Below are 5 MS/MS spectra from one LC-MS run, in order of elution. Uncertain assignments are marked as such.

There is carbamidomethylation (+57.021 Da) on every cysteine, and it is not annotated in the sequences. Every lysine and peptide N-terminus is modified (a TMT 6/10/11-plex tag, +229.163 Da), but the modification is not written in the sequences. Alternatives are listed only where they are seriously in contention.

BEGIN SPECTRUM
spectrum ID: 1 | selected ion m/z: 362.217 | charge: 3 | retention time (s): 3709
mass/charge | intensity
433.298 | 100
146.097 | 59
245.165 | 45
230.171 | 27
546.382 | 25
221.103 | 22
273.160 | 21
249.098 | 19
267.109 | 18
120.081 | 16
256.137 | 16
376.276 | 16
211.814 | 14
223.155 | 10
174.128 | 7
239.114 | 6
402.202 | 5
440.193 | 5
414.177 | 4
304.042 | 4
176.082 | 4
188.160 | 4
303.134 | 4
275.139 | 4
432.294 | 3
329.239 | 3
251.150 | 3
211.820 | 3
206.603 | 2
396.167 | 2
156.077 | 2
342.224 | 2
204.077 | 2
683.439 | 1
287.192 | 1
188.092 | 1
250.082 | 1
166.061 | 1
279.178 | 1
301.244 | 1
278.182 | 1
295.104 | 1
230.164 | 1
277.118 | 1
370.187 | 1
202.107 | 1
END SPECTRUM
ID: no confident match
Neutral mass: 1083.629 Da

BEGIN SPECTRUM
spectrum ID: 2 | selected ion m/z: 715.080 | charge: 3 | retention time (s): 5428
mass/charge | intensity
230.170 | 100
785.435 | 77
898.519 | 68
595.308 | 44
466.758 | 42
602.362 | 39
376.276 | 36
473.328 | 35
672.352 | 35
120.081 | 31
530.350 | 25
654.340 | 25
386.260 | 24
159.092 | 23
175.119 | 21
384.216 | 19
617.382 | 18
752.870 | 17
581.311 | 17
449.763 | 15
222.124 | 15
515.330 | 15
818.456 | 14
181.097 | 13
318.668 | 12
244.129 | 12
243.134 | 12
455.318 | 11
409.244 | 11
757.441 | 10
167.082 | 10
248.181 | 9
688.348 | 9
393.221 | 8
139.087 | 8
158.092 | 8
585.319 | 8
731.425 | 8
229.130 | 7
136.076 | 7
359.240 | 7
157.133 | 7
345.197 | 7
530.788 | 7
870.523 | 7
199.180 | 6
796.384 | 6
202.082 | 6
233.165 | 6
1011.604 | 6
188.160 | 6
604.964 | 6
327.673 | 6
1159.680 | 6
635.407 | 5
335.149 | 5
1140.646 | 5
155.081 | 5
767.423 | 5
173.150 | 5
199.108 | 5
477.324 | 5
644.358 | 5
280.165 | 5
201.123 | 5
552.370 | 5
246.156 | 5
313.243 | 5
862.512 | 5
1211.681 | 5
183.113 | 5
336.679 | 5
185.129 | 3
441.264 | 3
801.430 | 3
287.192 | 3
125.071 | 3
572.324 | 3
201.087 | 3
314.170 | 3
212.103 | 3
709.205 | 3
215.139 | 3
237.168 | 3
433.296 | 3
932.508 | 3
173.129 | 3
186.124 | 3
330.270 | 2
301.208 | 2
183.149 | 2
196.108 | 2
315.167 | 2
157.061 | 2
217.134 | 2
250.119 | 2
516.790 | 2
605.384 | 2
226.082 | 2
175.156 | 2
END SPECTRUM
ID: GPGGSSLLIEALSNSGPK isolated at M+1 (highly likely)
Chemical formula: C88[13C]8H162N22[15N]2O30 | Calculated monoisotopic mass: 2141.2098 Da | Backbone bonds with an ion: 15 of 17 | Neutral mass: 2142.218 Da (M+1 peak)
Assigned peaks: 202.08 internal-GGS; 212.10 internal-PGG; 230.17 tag ion; 237.17 y2++; 287.19 b1+; 314.17 internal-IEA; 315.17 internal-LSN; 376.28 y1+; 441.26 b3+; 455.32 y2-H2O+; 473.33 y2+; 530.35 y3+; 585.32 b5+; 617.38 y4+; 644.36 a6+; 654.34 b6-H2O+; 672.35 b6+; 731.43 y5+; 757.44 a7+; 767.42 b7-H2O+; 785.44 b7+; 801.43 y6-NH3+; 818.46 y6+; 870.52 a8+; 898.52 b8+; 1011.60 b9+; 1140.65 b10+; 1211.68 b11+

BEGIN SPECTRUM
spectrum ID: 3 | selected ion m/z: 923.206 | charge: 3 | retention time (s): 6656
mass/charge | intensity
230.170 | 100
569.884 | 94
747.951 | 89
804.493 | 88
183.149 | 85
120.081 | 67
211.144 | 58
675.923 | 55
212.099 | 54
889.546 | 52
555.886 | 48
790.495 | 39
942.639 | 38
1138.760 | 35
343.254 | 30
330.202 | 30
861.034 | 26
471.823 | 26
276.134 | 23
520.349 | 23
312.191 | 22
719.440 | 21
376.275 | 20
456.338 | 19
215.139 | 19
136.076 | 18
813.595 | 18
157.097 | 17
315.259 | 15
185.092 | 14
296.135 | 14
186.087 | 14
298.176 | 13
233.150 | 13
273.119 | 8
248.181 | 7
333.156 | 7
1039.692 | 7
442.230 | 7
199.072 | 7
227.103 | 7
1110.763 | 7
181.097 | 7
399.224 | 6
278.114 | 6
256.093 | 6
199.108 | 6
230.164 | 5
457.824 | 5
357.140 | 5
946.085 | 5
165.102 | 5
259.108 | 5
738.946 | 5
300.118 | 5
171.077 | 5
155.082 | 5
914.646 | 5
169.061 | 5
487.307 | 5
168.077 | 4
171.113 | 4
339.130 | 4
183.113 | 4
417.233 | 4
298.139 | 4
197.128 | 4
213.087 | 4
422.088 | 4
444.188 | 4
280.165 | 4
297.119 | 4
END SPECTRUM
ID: unassigned
Neutral mass: 2766.596 Da

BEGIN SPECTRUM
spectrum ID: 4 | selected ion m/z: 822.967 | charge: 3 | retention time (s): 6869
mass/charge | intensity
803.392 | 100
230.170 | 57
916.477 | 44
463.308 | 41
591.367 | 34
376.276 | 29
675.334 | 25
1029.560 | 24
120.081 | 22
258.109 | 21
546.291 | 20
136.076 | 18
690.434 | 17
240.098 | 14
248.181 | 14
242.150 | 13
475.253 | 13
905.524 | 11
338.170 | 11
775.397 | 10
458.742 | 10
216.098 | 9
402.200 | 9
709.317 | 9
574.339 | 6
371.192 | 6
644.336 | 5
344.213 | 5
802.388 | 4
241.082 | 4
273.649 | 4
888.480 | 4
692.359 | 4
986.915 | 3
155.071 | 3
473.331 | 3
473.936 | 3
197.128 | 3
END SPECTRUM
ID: no confident match
Neutral mass: 2465.879 Da

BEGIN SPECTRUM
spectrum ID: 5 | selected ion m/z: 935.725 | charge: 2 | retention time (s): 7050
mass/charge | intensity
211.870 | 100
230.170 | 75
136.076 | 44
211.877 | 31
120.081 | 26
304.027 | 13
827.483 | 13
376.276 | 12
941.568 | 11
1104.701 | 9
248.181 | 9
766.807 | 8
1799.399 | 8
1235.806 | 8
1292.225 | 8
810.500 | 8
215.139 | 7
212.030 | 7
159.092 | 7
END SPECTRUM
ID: unidentified
Neutral mass: 1869.435 Da

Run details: Species of origin: Mus musculus. Sample details: material: liver. Protease used: trypsin. Measurements were performed with Q Exactive HF as the instrument.